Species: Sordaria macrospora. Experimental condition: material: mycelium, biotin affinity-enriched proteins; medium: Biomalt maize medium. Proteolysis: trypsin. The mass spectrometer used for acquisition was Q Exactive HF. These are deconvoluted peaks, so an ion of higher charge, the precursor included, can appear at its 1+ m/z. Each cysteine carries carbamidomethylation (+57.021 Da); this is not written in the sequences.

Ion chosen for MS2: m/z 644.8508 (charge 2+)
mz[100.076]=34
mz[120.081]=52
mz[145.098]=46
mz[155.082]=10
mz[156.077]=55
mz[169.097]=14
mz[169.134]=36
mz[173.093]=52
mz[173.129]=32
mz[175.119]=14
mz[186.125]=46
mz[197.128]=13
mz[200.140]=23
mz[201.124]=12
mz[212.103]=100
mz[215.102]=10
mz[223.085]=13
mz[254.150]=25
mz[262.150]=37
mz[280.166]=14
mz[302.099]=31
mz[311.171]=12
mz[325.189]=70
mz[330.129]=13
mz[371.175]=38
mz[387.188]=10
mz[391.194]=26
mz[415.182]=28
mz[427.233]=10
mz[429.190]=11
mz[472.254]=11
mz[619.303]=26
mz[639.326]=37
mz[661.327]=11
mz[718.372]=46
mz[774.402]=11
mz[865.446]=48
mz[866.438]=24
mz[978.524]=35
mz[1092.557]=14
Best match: VPNLFVIDESR 99%
PTMs: none; Mass error: +3.7 ppm; Bonds covered: 8 of 10; From protein: DUF2433 domain-containing protein (SMACR_00681, A0A8S8ZWR2); Protein's organism: Sordaria macrospora; Observed mass: 1287.687 Da; Stretches of unproven order: V1-P2, I7-D8
Assignments: 120.08 (immonium F) | 169.13 (a2) | 175.12 (y1) | 197.13 (b2) | 262.15 (y2) | 311.17 (b3) | 325.19 (internal-PNL) | 391.19 (y3) | 472.25 (internal-PNLF) | 619.30 (y5) | 718.37 (y6) | 865.45 (y7) | 978.52 (y8)